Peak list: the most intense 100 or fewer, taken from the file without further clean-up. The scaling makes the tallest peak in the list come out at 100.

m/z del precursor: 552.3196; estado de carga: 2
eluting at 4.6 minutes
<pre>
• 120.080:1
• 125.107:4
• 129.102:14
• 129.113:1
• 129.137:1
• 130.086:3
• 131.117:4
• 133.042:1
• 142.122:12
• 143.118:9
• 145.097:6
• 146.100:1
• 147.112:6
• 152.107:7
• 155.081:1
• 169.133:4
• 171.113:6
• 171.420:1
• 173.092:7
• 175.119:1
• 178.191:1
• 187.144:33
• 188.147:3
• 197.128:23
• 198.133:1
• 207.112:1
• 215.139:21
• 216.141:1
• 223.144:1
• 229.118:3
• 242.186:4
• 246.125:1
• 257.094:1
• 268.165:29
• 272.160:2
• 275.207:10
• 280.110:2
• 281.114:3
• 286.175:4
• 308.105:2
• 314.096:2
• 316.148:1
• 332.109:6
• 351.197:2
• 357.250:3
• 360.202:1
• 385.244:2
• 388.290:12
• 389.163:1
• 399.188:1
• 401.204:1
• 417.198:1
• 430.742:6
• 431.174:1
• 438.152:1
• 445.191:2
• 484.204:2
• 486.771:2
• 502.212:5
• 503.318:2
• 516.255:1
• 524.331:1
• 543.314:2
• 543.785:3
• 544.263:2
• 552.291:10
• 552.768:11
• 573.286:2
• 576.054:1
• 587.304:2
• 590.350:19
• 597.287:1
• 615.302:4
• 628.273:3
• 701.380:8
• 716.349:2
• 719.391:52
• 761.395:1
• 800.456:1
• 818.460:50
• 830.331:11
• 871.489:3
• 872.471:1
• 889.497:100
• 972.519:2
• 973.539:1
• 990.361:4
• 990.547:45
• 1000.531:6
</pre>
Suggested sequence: LTAVESDLKK
Confidence in the match: 99%
Monoisotopic mass: 1102.6234 Da; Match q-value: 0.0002; Measured neutral mass: 1102.625 Da; Stretches of unproven order: none
Annotated peaks: y1-H2O = 129.10, y1-NH3 = 130.09, internal AV-CO = 143.12, internal TA-CO = 145.10, internal TA-CO M+1 = 146.10, y1 = 147.11, internal TA-H2O = 155.08, internal AV = 171.11, internal TA = 173.09, a2 = 187.14, a2 M+1 = 188.15, b2-H2O = 197.13, b2-H2O M+1 = 198.13, b2 = 215.14, b2 M+1 = 216.14, internal VE = 229.12, internal LK = 242.19, b3-H2O = 268.17, internal TAV = 272.16, y2 = 275.21, b3 = 286.18, internal ESD-H2O = 314.10, internal VES = 316.15, internal ESD = 332.11, y6-H2O^2 = 351.20, a4 = 357.25, y6^2 = 360.20, b4 = 385.24, y3 = 388.29, internal TAVE = 401.20, internal VESD = 431.17, internal ESDL = 445.19, y9-H2O^2 = 486.77, y4 = 503.32, parent-H2O^2 = 543.31, y5 = 590.35, y6-H2O = 701.38, b7 = 716.35, y6 = 719.39, y7-H2O = 800.46, y7 = 818.46, y8-H2O = 871.49, y8-NH3 = 872.47, y8 = 889.50, y9 = 990.55

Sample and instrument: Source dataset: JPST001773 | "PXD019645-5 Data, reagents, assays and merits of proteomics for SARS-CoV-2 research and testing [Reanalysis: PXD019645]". Peptides were generated by digestion with trypsin. Instrument used: Orbitrap Fusion Lumos.